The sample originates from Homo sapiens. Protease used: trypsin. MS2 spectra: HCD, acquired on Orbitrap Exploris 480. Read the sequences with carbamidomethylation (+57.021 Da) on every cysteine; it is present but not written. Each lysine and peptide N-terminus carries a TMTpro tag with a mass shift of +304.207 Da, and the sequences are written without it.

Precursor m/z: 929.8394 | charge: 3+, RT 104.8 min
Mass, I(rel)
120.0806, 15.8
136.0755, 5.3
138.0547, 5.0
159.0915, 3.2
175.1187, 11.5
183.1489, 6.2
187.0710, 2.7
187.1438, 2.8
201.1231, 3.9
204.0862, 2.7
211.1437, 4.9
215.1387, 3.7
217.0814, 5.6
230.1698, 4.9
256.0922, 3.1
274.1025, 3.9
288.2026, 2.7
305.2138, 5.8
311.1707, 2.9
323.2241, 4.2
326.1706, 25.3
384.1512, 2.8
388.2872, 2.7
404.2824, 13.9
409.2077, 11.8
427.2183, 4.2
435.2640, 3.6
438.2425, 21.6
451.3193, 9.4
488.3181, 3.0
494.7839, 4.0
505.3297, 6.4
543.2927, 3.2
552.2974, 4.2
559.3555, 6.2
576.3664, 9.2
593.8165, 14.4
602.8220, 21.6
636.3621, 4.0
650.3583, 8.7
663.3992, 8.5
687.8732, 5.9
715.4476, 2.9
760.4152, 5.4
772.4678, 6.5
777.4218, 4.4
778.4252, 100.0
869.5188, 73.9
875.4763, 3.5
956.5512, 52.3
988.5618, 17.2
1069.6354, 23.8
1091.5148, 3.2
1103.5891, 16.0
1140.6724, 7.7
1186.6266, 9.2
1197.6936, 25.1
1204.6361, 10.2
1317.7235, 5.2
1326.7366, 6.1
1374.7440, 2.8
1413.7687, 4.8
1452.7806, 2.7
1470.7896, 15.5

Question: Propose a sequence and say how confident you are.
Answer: VTASDPLDTLGSEGALSPGGVASLLR
Conf.: almost certain, 99%

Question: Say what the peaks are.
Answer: 175.1187 [y1+]; 183.1489 [int. PL-CO]; 187.0710 [int. EG]; 187.1438 [int. TL-CO]; 201.1231 [int. LS]; 211.1437 [int. PL]; 215.1387 [int. TL]; 217.0814 [int. DT]; 256.0922 [int. ASD-H2O]; 274.1025 [int. ASD]; 288.2026 [y2+]; 305.2138 [whole tag]; 311.1707 [int. PGGV]; 326.1706 [int. DPL]; 404.2824 [b1+]; 427.2183 [int. PLDT]; 435.2640 [y9++]; 488.3181 [y4+]; 505.3297 [b2+]; 559.3555 [y5+]; 576.3664 [b3+]; 663.3992 [b4+]; 715.4476 [y7+]; 760.4152 [b5-H2O+]; 772.4678 [y8+]; 778.4252 [b5+]; 869.5188 [y9+]; 875.4763 [b6+]; 956.5512 [y10+]; 988.5618 [b7+]; 1069.6354 [y11+]; 1103.5891 [b8+]; 1140.6724 [y12+]; 1186.6266 [b9-H2O+]; 1197.6936 [y13+]; 1204.6361 [b9+]; 1317.7235 [b10+]; 1326.7366 [y14+]; 1374.7440 [b11+]; 1413.7687 [y15+]; 1452.7806 [y16-H2O+]; 1470.7896 [y16+]